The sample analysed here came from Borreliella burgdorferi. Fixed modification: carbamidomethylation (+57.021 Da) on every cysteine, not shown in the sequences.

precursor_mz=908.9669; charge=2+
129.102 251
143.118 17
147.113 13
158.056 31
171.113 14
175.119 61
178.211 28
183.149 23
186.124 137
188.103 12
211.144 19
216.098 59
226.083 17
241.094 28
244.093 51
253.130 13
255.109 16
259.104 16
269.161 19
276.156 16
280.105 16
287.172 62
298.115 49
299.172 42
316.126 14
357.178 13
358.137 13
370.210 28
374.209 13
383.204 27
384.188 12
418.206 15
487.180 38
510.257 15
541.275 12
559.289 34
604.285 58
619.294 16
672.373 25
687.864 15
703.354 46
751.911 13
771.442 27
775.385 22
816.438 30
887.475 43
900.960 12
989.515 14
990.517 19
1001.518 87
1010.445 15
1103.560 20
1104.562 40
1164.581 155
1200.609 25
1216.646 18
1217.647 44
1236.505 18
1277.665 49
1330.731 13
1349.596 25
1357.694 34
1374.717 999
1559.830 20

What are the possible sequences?
[+42.0106]-NTGKPIYNAIVWQDR (prob. 0.99)

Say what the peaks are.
[(1374.717, "y11"), (1164.581, "y9"), (186.124, "GK internal"), (287.172, "TGK internal"), (175.119, "y1"), (216.098, "QD-CO internal"), (604.285, "y4"), (244.093, "QD internal"), (1277.665, "y10"), (703.354, "y5"), (887.475, "y7"), (299.172, "NAI internal"), (559.289, "PIYNA internal"), (1357.694, "y11-NH3"), (672.373, "PIYNAI internal"), (183.149, "PI-CO internal"), (1559.830, "y13"), (211.144, "PI internal"), (269.161, "TGK-H2O internal"), (418.206, "y3"), (687.864, "y11 2+"), (374.209, "PIY internal"), (751.911, "y12 2+")]